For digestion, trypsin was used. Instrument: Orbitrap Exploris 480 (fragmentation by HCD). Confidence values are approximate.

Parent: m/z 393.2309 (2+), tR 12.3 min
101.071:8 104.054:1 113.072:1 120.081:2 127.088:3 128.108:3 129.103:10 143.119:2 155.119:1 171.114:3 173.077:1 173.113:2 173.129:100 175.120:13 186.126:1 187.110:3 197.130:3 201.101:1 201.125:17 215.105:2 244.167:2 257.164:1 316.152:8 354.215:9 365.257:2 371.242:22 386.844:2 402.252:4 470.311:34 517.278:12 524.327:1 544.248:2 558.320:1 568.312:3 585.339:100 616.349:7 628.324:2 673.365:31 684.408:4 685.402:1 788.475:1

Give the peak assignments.
y1 +R 175.120; y3 +PV 371.242; y4 +V 470.311; y5 +D 585.339; y6 +V 684.408; b2 +TV 201.125; b3 +D 316.152; y2-NH3 257.164; y3-NH3 354.215; y5-NH3 568.312; a2 173.129; internal VD-CO 187.110; internal VP 197.130; internal VD 215.105

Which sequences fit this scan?
* TVDVPVR, near certain